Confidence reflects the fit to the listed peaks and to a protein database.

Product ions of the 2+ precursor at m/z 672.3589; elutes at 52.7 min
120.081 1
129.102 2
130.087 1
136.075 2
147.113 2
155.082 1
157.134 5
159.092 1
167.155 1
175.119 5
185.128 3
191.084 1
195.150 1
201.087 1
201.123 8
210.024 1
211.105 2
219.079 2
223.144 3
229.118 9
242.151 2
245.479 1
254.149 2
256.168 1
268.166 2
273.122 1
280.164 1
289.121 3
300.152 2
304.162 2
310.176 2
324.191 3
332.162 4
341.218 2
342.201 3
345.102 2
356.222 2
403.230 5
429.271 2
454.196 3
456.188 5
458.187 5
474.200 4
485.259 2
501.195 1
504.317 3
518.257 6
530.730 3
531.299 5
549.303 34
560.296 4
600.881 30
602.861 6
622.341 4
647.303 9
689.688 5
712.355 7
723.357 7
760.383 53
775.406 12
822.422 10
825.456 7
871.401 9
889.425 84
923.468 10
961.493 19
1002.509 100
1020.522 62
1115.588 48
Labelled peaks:
| m/z | ion |
|---|---|
| 175.119 | y1+ |
| 304.162 | y2+ |
| 403.230 | y3+ |
| 518.257 | y4+ |
| 647.303 | y5+ |
| 760.383 | y6+ |
| 889.425 | y7+ |
| 1002.509 | y8+ |
| 1115.588 | y9+ |
| 229.118 | b2+ |
| 342.201 | b3+ |
| 211.105 | b2-H2O+ |
| 324.191 | b3-H2O+ |
| 923.468 | b8-H2O+ |
| 201.123 | a2+ |
| 485.259 | internal LELE |
Best candidate: EVILELEDVER
Assignment confidence: high, 99%
PTMs: none; Molecular formula: C58H98N14O22; Precursor error: +3.9 ppm; Share of listed intensity explained: 53%; Cleavages seen: 9 of 10; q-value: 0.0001; Species: Chlamydomonas reinhardtii; Neutral mass: 1342.703 Da; Residues the ladder does not order: E1-V2

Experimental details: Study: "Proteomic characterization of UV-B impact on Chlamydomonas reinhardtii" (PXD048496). Species of origin: Chlamydomonas reinhardtii. Recorded for this sample: material: cells, membrane-enriched pellet; treatment: UV-B; time: 16 h; medium: High Salt Medium. The proteins were cleaved with trypsin. Note that the instrument was Q Exactive HF.